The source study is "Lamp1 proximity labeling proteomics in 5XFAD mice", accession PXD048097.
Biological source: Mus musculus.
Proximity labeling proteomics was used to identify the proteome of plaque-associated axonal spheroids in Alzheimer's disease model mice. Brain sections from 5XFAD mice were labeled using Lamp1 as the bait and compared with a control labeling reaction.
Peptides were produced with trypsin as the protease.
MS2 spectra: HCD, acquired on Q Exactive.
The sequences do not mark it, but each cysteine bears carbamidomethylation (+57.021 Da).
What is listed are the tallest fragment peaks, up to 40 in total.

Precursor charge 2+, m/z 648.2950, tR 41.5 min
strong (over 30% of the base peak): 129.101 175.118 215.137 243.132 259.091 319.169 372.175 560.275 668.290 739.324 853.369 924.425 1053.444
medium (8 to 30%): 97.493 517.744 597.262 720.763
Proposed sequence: LEEGQATSW[Dioxidation]SR
Estimated probability: 85%
Modifications: dioxidation on W9
Molecular formula: C53H82N16O22
Mass error: -2.7 ppm
Intensity explained: 66%
Bond coverage: 5 of 10
Protein: Diacylglycerol lipase-alpha (Dagla, Q6WQJ1)
Location: 186-196
Fragment annotation:
mz,ion
924.425,y8
739.324,y6
243.132,b2
668.290,y5
1053.444,y9
215.137,a2
175.118,y1
259.091,int. EE
372.175,b3